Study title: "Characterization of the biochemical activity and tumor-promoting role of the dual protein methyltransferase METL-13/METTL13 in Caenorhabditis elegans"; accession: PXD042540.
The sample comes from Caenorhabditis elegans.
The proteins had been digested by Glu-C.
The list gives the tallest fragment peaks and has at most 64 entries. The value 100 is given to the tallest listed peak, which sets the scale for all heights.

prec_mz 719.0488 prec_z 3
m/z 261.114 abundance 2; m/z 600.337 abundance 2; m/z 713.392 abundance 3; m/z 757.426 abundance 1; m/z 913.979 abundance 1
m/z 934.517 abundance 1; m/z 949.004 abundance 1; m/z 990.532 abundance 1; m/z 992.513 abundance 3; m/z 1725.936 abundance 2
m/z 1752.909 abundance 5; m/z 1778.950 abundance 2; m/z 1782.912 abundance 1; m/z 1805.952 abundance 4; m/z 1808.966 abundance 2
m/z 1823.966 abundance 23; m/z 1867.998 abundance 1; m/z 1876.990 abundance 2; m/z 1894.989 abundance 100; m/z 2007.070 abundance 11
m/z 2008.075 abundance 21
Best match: ISQDTGKYVFGVKDTLAALE
Assignment confidence: 90%
Modifications: none; Calculated mass: 2154.1208 Da; Precursor error: +1.7 ppm; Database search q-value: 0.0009; Organism: Caenorhabditis elegans; Order taken from the database: I1-Q3, D4-K7, Y8-V9, F10-L16
Peak labels:
m/z 261.114 abundance 2 id ?; m/z 600.337 abundance 2 id ?; m/z 713.392 abundance 3 id y13^2; m/z 757.426 abundance 1 id ?; m/z 913.979 abundance 1 id y17^2
m/z 934.517 abundance 1 id ?; m/z 949.004 abundance 1 id ?; m/z 990.532 abundance 1 id ?; m/z 992.513 abundance 3 id b9; m/z 1725.936 abundance 2 id ?
m/z 1752.909 abundance 5 id b16; m/z 1778.950 abundance 2 id ?; m/z 1782.912 abundance 1 id ?; m/z 1805.952 abundance 4 id b17-18; m/z 1808.966 abundance 2 id y17-18
m/z 1823.966 abundance 23 id b17; m/z 1867.998 abundance 1 id ?; m/z 1876.990 abundance 2 id b18-18; m/z 1894.989 abundance 100 id b18; m/z 2007.070 abundance 11 id ?
m/z 2008.075 abundance 21 id b19